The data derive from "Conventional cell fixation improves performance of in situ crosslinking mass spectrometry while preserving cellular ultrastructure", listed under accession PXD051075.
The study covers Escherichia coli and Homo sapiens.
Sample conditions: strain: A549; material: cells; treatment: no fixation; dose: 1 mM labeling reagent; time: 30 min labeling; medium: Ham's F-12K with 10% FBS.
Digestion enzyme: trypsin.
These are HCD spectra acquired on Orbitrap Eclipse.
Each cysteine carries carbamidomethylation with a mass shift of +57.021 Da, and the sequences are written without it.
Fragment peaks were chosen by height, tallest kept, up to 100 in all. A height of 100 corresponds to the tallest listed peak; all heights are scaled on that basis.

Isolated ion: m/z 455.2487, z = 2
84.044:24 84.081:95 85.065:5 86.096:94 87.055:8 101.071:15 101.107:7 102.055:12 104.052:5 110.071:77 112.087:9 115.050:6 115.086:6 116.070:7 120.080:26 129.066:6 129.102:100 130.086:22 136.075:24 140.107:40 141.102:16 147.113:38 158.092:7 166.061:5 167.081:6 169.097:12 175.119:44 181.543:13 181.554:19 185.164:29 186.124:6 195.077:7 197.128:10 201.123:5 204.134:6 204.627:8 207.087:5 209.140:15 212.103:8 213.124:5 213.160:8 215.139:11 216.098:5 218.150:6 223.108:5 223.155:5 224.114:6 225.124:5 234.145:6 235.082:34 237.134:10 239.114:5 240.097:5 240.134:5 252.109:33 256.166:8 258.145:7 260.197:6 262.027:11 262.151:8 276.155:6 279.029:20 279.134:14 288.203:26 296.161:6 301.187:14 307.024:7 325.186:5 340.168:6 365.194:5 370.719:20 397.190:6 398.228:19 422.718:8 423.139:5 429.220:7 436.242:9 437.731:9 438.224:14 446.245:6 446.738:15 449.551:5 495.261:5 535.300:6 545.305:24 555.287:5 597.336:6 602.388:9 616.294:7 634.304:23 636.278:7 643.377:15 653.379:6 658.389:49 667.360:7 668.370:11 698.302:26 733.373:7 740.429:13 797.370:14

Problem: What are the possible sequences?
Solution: NHLQEIR [0.95]

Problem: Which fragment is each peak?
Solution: y1 = 175.119, y2 = 288.203, y4 = 545.305, y5 = 658.389, y6^2 = 398.228, b2 = 252.109, b3 = 365.194, y1-NH3 = 158.092, b2-NH3 = 235.082, a1 = 87.055, a2 = 224.114, parent-H2O^2 = 446.245, parent-NH3^2 = 446.738, imm E-H2O = 84.044, imm L/I = 86.096, imm Q = 101.071, imm E = 102.055, imm H = 110.071, imm R-NH3 = 112.087

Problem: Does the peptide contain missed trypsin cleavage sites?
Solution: It has none.

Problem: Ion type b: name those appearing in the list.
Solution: b2 and b3.

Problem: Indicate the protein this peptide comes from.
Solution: Death-associated protein kinase 1 (DAPK1, P53355, Homo sapiens), residues 946 to 952.